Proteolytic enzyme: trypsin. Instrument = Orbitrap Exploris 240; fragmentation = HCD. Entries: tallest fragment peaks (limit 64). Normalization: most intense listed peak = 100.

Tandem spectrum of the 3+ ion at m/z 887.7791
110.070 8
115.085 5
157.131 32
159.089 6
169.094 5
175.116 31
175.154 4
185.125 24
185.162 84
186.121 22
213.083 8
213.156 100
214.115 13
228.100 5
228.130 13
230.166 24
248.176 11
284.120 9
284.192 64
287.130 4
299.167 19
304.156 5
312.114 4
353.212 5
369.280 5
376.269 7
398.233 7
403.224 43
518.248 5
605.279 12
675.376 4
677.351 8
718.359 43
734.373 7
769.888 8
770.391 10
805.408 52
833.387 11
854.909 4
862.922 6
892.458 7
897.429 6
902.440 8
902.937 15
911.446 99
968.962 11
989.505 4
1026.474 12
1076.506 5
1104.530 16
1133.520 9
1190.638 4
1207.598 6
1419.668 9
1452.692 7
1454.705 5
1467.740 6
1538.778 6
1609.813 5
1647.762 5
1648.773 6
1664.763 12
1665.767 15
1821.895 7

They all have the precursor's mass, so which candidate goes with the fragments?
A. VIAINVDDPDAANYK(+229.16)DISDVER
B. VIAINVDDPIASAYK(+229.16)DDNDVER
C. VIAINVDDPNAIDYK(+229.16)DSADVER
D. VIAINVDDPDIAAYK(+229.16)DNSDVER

A, i.e. VIAINVDDPDAANYK(+229.16)DISDVER. Count the b and y ions that match: 21 for A, 11 for B, 12 for C and 14 for D.

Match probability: 99%
Peak labels: 213.156 [b2]; 911.446 [y14^2+]; 185.162 [a2]; 284.192 [b3]; 805.408 [y12^2+]; 718.359 [y6]; 403.224 [y3]; 157.131 [IA-CO internal]; 175.116 [y1]; 230.166 [cleaved tag]; 185.125 [IA internal]; 186.121 [NV-CO internal]; 299.167 [AIN internal]; 902.937 [y14-NH3^2+]; 214.115 [NV internal]; 228.130 [IN internal]; 1026.474 [y16^2+]; 605.279 [y5]; 968.962 [y15^2+]; 833.387 [y7]; 770.391 [y11^2+ M+1]; 284.120 [PDA internal]; 677.351 [y9^2+]; 769.888 [y11^2+]; 213.083 [DP internal]; 902.440 [y14-H2O^2+]; 398.233 [AINV internal]; 734.373 [y10^2+]; 1821.895 [y14]; 1467.740 [y10]; 1538.778 [y11]; 862.922 [y13^2+]; 304.156 [y2]; 1609.813 [y12]; 518.248 [y4]; 287.130 [y2-NH3]; 1190.638 [y8]